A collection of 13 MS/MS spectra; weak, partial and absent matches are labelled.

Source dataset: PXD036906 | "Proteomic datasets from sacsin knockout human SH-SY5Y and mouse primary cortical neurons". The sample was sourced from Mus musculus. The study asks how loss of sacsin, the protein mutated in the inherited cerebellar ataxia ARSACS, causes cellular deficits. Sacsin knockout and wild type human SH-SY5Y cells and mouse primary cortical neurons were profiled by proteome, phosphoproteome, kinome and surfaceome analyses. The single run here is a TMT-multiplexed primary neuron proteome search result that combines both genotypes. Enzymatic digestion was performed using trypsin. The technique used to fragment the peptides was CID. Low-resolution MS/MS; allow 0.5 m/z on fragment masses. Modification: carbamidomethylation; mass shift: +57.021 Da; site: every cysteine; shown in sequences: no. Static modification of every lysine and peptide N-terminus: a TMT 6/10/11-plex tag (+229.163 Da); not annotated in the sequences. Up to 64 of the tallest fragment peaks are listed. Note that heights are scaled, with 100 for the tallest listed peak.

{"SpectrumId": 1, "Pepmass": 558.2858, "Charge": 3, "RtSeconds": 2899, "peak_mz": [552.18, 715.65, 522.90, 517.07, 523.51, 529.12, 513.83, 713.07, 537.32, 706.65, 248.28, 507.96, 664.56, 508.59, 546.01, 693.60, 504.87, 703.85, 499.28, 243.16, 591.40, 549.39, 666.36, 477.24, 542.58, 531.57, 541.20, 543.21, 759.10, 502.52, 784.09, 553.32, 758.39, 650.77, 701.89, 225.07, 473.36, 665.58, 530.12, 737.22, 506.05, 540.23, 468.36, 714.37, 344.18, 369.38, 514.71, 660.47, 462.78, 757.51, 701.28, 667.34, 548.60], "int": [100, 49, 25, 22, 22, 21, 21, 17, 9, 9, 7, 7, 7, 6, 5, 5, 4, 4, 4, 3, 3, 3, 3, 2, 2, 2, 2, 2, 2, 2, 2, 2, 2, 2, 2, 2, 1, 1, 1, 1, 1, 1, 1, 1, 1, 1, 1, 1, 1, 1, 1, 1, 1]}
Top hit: not identified

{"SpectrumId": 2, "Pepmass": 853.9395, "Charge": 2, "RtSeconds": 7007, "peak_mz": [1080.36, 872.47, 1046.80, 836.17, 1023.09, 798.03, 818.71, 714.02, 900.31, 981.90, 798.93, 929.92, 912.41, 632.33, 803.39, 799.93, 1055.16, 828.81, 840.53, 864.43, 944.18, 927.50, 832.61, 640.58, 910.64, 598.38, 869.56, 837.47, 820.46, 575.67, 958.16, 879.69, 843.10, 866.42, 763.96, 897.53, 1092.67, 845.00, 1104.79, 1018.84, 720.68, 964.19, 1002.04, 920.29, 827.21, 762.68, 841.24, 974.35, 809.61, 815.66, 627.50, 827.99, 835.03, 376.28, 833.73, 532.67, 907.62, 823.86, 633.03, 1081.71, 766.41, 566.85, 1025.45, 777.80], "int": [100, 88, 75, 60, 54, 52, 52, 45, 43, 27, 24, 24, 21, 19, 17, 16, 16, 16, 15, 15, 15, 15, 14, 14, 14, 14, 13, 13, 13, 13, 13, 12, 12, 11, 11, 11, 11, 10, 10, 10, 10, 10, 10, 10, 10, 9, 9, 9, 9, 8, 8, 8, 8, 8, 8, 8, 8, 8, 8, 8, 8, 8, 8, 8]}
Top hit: not identified

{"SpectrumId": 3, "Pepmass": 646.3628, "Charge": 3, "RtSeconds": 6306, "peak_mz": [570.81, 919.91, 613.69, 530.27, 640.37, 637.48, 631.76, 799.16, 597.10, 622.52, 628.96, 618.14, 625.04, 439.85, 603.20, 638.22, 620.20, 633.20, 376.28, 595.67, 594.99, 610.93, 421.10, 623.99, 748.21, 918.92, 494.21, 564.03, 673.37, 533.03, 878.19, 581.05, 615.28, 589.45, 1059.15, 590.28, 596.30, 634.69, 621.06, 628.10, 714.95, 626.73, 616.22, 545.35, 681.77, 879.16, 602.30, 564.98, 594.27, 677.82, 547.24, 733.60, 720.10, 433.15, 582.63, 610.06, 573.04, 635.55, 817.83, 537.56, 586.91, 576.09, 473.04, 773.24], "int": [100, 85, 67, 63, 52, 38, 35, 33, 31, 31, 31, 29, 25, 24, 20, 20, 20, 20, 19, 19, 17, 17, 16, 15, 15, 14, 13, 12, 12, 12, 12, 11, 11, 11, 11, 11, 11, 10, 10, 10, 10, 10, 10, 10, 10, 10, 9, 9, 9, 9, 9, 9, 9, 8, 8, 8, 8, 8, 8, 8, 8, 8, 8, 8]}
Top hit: not identified

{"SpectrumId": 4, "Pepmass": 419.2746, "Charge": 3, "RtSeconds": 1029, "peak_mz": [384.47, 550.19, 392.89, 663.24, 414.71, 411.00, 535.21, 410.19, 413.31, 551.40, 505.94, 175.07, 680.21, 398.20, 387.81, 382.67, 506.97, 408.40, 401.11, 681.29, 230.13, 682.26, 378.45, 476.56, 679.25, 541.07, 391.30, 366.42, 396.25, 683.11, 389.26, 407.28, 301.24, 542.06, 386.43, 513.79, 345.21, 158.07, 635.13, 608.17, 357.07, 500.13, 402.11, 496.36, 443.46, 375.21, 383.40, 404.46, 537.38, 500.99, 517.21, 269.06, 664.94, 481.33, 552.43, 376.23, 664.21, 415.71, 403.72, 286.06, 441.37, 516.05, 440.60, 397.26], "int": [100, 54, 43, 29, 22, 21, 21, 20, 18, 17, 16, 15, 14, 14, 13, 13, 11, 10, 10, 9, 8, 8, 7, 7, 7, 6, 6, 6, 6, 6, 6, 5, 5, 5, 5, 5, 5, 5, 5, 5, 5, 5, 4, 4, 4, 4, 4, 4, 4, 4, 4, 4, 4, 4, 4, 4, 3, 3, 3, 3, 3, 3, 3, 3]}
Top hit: no confident match

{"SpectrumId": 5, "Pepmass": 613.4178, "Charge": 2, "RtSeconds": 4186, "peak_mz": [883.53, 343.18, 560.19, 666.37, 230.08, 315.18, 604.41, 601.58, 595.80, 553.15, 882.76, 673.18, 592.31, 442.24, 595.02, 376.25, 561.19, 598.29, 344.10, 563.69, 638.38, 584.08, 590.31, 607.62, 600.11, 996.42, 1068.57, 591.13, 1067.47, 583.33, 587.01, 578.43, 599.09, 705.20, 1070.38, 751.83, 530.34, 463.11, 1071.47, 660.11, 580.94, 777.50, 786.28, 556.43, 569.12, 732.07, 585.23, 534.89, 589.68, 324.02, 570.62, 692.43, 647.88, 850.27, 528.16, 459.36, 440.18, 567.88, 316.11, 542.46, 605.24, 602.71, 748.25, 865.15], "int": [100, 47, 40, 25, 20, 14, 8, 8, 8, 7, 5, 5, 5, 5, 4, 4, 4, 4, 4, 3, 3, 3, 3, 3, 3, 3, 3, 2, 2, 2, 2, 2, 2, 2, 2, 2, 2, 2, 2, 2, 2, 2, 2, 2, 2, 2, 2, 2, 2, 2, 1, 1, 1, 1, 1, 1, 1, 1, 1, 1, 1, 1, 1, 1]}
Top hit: LPLLPSK (0.85)
Mods: only the fixed ones
Intensity explained: 64%
Species: Mus musculus
Annotation:
ion	m/z
y1	376.25
y3	560.19
y6	883.53
y6++	442.24
b1	343.18
b3	553.15
b4	666.37
a1	315.18
a4	638.38
precursor-H2O++	604.41
y3 isotope	561.19

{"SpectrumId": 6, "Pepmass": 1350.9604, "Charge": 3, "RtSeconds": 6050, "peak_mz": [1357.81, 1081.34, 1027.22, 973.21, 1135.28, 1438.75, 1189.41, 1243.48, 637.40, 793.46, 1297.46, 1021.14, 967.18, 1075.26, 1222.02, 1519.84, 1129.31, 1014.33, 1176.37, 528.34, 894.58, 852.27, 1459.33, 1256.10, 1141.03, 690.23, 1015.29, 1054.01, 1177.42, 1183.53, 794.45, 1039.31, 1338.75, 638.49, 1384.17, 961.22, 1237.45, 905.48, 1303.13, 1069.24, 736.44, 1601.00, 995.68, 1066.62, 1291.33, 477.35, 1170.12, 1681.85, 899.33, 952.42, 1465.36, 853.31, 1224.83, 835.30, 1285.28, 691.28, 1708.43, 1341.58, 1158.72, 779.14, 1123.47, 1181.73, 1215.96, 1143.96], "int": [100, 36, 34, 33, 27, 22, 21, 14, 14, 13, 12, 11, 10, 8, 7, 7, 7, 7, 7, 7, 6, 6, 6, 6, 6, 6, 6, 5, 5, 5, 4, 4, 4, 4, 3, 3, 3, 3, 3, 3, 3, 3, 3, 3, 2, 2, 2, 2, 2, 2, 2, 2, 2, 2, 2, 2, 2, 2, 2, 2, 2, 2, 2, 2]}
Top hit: no reliable match

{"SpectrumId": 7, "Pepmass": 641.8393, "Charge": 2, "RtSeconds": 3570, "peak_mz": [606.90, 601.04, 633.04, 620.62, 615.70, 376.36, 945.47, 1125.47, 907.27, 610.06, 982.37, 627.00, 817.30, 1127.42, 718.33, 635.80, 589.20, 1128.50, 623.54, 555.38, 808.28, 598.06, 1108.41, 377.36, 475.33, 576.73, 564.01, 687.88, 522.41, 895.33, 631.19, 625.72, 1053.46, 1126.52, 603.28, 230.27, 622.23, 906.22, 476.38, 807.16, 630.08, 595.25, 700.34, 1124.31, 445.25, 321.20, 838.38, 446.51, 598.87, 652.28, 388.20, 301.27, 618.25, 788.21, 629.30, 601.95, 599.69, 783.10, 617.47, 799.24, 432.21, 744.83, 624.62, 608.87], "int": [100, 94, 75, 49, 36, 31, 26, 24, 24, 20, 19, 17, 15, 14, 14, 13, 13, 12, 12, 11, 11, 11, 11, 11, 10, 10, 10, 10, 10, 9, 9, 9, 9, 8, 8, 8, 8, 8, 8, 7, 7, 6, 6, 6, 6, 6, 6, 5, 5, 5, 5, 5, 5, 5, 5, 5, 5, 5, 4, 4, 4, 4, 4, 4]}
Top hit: ASGWSVQYR (0.95)
Mods: only the fixed ones
Intensity explained: 25%
Species: Mus musculus
Annotation:
ion	m/z
y5	652.28
y6	838.38
y7	895.33
y8	982.37
b1	301.27
b2	388.20
b3	445.25
b4	631.19
b5	718.33
b6	817.30
b7	945.47
b8	1108.41
y2-NH3	321.20
b5-H2O	700.34
b6-H2O	799.24
a4	603.28
precursor-H2O++	633.04

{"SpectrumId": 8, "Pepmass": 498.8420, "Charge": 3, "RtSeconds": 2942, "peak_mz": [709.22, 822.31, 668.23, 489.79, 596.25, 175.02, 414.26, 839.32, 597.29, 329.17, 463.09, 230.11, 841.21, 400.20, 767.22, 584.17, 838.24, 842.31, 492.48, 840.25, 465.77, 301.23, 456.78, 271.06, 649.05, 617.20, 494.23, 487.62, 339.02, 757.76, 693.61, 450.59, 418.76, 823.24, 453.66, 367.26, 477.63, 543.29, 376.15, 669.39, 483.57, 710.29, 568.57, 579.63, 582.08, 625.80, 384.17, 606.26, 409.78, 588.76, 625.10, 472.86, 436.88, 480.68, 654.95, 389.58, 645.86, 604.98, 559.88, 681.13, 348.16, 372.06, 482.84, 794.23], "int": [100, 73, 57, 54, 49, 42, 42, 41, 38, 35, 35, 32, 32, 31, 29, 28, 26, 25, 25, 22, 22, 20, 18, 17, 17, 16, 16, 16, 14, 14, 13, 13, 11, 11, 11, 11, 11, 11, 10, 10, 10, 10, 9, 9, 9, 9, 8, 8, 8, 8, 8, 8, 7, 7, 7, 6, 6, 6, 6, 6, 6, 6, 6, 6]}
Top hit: unassigned

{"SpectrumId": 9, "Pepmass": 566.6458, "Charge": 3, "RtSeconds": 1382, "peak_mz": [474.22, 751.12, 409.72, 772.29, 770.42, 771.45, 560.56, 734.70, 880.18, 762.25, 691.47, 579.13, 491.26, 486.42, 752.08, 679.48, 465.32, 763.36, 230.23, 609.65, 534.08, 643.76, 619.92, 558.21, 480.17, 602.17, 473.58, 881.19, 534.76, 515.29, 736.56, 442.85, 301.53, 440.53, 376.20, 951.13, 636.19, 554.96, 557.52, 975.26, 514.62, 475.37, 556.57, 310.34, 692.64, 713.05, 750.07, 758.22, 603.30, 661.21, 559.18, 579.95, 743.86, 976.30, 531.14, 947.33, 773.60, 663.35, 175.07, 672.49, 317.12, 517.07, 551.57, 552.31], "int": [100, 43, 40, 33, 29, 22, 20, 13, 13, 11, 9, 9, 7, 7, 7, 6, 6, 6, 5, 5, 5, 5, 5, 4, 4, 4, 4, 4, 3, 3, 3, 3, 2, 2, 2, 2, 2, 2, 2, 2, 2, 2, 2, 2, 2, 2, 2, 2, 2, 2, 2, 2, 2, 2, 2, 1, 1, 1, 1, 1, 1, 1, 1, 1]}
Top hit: unknown

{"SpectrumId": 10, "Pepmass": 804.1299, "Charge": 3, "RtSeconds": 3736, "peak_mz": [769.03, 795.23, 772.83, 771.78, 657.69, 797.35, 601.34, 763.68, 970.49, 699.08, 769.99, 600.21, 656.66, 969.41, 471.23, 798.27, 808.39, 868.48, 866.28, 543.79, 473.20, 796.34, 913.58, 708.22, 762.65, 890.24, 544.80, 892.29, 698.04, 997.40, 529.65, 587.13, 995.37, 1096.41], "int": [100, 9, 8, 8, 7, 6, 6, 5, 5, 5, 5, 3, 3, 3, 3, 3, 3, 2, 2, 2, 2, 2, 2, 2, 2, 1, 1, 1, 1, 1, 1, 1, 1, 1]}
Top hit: unassigned

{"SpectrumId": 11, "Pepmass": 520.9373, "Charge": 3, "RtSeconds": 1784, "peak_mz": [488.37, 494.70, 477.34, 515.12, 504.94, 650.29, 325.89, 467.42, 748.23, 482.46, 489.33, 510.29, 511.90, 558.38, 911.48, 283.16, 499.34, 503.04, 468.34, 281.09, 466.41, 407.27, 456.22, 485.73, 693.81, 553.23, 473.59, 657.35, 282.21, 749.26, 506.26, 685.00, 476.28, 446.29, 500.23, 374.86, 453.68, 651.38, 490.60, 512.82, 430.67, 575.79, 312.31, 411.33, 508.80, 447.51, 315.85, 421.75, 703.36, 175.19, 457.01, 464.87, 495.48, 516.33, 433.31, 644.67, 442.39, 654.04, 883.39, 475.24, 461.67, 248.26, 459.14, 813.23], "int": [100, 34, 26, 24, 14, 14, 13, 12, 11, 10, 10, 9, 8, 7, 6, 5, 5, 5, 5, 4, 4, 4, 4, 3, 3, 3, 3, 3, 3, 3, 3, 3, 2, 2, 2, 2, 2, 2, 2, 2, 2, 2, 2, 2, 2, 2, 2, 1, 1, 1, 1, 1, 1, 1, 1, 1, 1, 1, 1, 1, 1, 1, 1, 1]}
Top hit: SSTQDYPAAVHR (0.98)
Mods: only the fixed ones
Intensity explained: 32%
Species: Mus musculus
Annotation:
ion	m/z
y4	482.46
y5	553.23
y6	650.29
y6++	325.89
y7++	407.27
b5	748.23
b6	911.48
b7++	504.94
b11++	693.81
a3	477.34
precursor-H2O+++	515.12
y6 isotope	651.38
b5 isotope	749.26

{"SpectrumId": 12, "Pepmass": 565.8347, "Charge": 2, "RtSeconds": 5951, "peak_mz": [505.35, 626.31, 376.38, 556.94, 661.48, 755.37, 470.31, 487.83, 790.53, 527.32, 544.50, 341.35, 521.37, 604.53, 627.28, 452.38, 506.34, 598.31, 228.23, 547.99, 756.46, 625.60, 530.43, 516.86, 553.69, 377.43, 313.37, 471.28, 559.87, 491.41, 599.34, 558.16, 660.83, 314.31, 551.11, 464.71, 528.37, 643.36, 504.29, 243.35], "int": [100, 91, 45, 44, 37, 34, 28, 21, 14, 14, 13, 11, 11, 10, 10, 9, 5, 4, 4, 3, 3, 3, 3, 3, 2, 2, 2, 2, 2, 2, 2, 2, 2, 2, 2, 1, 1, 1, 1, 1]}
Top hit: no reliable match

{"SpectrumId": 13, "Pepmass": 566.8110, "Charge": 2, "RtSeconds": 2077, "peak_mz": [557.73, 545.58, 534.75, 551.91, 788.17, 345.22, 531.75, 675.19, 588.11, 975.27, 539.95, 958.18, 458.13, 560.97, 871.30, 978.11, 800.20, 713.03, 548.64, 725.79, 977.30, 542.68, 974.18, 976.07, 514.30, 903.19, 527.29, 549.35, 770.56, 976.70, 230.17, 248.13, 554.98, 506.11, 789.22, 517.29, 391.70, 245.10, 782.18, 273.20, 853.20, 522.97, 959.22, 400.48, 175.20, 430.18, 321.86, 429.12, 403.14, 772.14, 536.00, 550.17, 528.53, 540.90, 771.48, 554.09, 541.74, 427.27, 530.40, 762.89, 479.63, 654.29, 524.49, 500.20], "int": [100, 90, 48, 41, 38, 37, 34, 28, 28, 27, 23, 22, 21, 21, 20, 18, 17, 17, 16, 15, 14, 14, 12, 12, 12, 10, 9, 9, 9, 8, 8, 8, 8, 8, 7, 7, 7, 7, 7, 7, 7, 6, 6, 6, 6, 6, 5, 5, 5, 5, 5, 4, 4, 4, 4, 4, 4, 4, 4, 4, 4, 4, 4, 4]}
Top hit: DLSPASASR (0.95)
Mods: only the fixed ones
Intensity explained: 41%
Species: Mus musculus
Annotation:
ion	m/z
y6	588.11
y7	675.19
y8	788.17
b1	345.22
b2	458.13
b5	713.03
b6	800.20
b7	871.30
b8	958.18
y2-NH3	245.10
y4-NH3	403.14
b3-H2O	527.29
b6-H2O	782.18
b7-H2O	853.20
a2	430.18
a3	517.29
precursor-H2O++	557.73
y8 isotope	789.22
b8 isotope	959.22